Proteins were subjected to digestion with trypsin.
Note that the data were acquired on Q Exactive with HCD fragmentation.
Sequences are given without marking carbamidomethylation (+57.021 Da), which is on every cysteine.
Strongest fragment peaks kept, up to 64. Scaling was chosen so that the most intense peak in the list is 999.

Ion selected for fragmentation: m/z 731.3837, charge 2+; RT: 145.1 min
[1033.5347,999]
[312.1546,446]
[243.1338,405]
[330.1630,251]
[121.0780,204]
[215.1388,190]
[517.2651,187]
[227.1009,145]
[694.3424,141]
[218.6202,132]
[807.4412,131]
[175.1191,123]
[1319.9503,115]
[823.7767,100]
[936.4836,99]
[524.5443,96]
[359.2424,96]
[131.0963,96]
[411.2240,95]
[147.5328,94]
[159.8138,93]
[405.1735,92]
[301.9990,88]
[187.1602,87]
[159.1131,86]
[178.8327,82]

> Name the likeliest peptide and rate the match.
LESVPELGYDALR
How sure: confident, 99%

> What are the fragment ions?
- 175.1191: y1
- 215.1388: a2
- 227.1009: internal PE
- 243.1338: b2
- 312.1546: b3-H2O
- 330.1630: b3
- 359.2424: y3
- 411.2240: b4-H2O
- 517.2651: y9^2
- 694.3424: y6
- 807.4412: y7
- 936.4836: y8
- 1033.5347: y9